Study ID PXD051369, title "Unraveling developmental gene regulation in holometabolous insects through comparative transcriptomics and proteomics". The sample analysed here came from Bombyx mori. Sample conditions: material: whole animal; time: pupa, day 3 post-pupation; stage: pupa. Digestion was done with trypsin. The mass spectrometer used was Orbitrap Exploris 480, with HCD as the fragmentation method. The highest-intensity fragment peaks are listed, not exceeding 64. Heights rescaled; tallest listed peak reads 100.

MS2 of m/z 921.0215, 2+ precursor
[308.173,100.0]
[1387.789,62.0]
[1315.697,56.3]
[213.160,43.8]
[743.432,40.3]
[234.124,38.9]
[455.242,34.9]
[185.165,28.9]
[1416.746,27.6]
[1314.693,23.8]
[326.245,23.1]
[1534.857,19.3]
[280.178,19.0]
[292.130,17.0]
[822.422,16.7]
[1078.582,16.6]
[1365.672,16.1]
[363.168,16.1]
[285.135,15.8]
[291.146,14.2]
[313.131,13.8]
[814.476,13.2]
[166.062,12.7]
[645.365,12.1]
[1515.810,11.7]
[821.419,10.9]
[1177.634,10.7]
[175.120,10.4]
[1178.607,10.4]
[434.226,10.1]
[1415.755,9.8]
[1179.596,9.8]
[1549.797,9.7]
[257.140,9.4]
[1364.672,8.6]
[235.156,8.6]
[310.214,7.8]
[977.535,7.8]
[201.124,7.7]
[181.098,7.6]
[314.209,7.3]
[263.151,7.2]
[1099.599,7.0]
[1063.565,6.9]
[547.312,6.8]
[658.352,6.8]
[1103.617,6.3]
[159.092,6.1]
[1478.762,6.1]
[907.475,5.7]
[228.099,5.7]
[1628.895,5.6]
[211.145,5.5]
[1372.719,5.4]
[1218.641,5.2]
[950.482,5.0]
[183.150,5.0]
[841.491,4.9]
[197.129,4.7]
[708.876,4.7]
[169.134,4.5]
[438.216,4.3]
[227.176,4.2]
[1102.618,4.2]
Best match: VILVTPDETQ[+0.9840]EILLTR, 70% or other, 30%
Assigned peaks:
175.12 → y1+
185.17 → a2+
213.16 → b2+
326.25 → b3+
658.35 → y11++
708.88 → y12++
1103.62 → y9+
1218.64 → y10+
1315.70 → y11+
1416.75 → y12+
1515.81 → y13+
1628.90 → y14+